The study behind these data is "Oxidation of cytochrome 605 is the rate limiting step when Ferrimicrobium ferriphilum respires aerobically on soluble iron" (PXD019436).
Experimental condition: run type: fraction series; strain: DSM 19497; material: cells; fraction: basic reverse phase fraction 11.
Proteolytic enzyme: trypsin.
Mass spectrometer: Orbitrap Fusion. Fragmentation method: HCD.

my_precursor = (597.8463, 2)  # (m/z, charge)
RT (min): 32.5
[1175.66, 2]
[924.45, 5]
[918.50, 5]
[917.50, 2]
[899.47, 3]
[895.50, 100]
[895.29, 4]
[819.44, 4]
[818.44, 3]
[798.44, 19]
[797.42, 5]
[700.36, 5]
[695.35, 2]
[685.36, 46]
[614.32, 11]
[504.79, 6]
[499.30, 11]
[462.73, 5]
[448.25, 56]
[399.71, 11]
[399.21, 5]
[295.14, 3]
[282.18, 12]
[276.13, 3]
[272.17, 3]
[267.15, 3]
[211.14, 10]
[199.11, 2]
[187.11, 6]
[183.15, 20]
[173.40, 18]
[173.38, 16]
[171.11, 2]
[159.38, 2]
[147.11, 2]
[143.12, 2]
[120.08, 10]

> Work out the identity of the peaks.
183.15 = IP-CO internal | 187.11 = b2 | 211.14 = IP internal | 272.17 = y2 | 282.18 = b3-H2O | 448.25 = y8(2+) | 499.30 = y4 | 504.79 = y9(2+) | 614.32 = y5 | 685.36 = y6 | 895.50 = y8

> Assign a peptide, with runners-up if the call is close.
VSIPIADLNPR (99%)

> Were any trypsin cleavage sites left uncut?
No.

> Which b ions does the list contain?
b2.

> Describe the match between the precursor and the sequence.
Computed m/z 597.8457, giving +1.0 ppm error.